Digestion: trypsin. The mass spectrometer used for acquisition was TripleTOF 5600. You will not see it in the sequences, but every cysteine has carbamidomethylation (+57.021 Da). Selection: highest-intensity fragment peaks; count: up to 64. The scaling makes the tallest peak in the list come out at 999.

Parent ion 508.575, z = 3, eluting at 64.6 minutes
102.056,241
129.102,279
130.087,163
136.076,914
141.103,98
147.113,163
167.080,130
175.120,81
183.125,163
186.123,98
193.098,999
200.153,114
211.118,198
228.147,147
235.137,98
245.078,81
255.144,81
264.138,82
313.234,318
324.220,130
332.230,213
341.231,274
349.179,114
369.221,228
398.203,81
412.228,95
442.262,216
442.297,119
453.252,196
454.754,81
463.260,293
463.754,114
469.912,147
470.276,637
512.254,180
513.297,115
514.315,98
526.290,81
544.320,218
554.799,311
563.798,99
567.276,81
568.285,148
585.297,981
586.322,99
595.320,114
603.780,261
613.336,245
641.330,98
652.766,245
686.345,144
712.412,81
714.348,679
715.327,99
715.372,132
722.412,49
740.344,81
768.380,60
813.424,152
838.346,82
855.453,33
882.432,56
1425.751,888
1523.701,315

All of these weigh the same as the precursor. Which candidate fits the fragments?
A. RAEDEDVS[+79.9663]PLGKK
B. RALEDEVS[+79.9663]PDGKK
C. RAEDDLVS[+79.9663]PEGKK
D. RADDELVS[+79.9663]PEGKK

(B)

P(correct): 0.99
Ion assignments: y1 at 147.11, y3 at 332.23, y5 at 544.32, b2 at 228.15, b3 at 341.23, b4 at 470.28, b5 at 585.30, b6 at 714.35, b7 at 813.42, y1-H2O at 129.10, y1-NH3 at 130.09, y5-H2O at 526.29, y6-H3PO4 at 613.34, y7-H3PO4 at 712.41, b2-NH3 at 211.12, b4-NH3 at 453.25, b5-NH3 at 568.29, b7-H2O(2+) at 398.20, b8-H3PO4 at 882.43, a2 at 200.15, a3 at 313.23, immonium E at 102.06